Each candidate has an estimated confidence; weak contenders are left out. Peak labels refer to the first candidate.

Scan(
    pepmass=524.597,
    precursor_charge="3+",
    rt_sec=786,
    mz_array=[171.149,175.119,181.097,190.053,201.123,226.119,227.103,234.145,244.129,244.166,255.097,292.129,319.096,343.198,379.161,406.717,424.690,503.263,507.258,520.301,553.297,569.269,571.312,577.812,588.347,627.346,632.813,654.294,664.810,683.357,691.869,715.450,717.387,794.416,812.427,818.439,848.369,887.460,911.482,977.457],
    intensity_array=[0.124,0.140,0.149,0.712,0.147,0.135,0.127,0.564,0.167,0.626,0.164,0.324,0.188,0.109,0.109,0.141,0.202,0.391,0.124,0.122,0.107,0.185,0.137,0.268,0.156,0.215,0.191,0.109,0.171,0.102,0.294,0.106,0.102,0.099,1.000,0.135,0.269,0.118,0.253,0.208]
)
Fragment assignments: b(1) 190.053 | int. EP 227.103 | int. DK 244.129 | y(2) 244.166 | b(2)-CH4SO 255.097 | b(2) 319.096 | int. VDK 343.198 | y(7)++ 406.717 | precursor-CH4SO+++ 503.263 | y(9)++ 520.301 | int. PARDE 569.269 | y(10)++ 577.812 | y(11)++ 627.346 | b(11)++ 664.810 | y(12)-NH3++ 683.357 | y(12)++ 691.869 | y(7)-H2O 794.416 | y(7) 812.427
Rank 1: [+42.0106]-M[+15.9949]EVDKVPARDEPK
Probability correct: 0.99
Modified residues: acetylation on the N-terminus and oxidation on M1
Theoretical neutral mass: 1570.7661 Da
Matched intensity: 57%
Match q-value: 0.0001
Precursor neutral mass: 1570.769 Da
Residues whose order the peaks leave open: K5-V6, P7-E11, P12-K13

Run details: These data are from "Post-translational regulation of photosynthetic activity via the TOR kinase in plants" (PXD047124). The sample originates from Nicotiana benthamiana. Sample conditions: material: leaf; treatment: biotin labelling; extract: streptavidin enrichment of biotinylated proteins. Peptides were produced with trypsin as the protease. Data were collected with HCD fragmentation on Q Exactive.